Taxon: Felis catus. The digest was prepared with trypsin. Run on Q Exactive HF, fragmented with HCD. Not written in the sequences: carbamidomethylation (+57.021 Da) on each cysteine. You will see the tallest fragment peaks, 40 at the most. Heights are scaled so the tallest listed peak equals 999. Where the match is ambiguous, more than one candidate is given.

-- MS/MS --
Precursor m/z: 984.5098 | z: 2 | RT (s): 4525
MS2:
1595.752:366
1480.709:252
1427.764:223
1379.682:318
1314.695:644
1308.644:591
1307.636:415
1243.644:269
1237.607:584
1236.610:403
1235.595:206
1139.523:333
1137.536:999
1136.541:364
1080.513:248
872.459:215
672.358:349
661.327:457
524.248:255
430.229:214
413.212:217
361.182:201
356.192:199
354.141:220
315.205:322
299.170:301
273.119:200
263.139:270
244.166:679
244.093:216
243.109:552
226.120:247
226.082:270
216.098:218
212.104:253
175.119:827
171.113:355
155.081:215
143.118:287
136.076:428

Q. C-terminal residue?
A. The residue is lysine (K).

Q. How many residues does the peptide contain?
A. The peptide is 19 residues long.

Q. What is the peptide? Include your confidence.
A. GLQNQIANSGLTVELDAPK, probability 99%

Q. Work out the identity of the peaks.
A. y2 = 244.166 | y13 = 1314.695 | b2 = 171.113 | y6 = 672.358 | y3 = 315.205 | b3 = 299.170 | a2 = 143.118 | y12 = 1243.644 | b5-NH3 = 524.248 | y14 = 1427.764 | b4 = 413.212 | y8 = 872.459 | y4 = 430.229 | internal-LQN = 356.192
Likely also present: GTGGVDTAAVGGVFDVSNADR (2+, m/z 982.97): y1 = 175.119 | b3 = 216.098 | b4 = 273.119 | y3 = 361.182 | y6 = 661.327 | y12 = 1235.595